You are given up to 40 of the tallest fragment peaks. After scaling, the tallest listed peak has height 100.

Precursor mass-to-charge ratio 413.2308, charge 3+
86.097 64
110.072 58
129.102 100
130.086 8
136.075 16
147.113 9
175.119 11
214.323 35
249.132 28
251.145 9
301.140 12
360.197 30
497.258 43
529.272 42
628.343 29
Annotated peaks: 86.097 -> L/I immonium; 110.072 -> H immonium; 175.119 -> y1+; 249.132 -> y4++; 360.197 -> y3+; 497.258 -> y4+; 529.272 -> b5+; 628.343 -> b6+
Interpretation: SGRVEVLHQGR (prob. 0.99)
Theoretical neutral mass: 1236.6687 Da
Share of listed intensity explained: 62%
Residues the ladder does not order: S1-E5, Q9-G10

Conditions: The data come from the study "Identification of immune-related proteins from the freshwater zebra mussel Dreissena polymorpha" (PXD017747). Sample from Dreissena polymorpha. Digestion enzyme: trypsin. Acquired on Q Exactive HF.